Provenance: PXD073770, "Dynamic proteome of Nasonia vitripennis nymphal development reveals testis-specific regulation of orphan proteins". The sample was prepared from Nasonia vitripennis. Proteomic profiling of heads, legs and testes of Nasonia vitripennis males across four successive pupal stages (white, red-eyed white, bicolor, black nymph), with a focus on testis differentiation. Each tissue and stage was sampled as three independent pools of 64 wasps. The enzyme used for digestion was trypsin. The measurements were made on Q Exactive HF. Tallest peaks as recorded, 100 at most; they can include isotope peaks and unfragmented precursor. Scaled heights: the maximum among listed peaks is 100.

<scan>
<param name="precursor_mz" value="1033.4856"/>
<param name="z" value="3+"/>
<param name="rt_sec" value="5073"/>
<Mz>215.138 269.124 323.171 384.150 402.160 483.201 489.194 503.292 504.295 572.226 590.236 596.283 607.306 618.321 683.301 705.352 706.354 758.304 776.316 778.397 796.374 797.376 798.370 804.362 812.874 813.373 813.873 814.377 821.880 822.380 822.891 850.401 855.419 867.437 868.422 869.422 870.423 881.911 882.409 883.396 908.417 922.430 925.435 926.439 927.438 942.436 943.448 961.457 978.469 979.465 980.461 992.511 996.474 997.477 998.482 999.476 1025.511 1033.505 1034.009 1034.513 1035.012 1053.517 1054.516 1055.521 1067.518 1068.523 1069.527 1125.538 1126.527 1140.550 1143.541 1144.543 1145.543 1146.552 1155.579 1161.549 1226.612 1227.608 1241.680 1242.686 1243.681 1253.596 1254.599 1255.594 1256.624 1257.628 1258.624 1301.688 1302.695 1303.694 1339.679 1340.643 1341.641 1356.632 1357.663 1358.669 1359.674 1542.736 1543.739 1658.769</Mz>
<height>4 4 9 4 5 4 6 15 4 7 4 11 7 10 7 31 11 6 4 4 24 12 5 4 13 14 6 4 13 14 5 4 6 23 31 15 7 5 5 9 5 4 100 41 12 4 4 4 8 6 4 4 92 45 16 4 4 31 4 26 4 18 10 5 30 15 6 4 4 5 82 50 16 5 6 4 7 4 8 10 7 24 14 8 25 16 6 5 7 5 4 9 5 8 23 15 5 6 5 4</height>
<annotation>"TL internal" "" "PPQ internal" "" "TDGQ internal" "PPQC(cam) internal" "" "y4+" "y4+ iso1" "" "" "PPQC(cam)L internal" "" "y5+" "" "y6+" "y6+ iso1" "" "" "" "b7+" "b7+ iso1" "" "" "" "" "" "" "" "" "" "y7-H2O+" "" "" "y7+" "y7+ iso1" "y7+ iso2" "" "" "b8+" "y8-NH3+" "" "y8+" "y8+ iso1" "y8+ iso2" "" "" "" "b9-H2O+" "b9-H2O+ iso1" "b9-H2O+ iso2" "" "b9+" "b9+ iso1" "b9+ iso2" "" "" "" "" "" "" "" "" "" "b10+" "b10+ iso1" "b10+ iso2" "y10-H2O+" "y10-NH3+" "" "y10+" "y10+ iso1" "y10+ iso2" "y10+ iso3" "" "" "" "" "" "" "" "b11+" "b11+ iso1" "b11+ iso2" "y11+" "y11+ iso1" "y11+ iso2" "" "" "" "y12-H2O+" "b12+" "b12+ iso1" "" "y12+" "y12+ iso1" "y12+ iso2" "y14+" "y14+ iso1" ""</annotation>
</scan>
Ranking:
#1 AEPPQC(cam)LSLAWSTDGQTLFAGYSDNTIR | 99%
Modifications: carbamidomethylation on C6
Elemental formula: C135H204N36O46S
Mass error: -3.3 ppm
Protein's organism: Nasonia vitripennis
Order not fixed by the main ion series: A1-L7, T13-D14, G15-Q16, F19-A20, N25-R28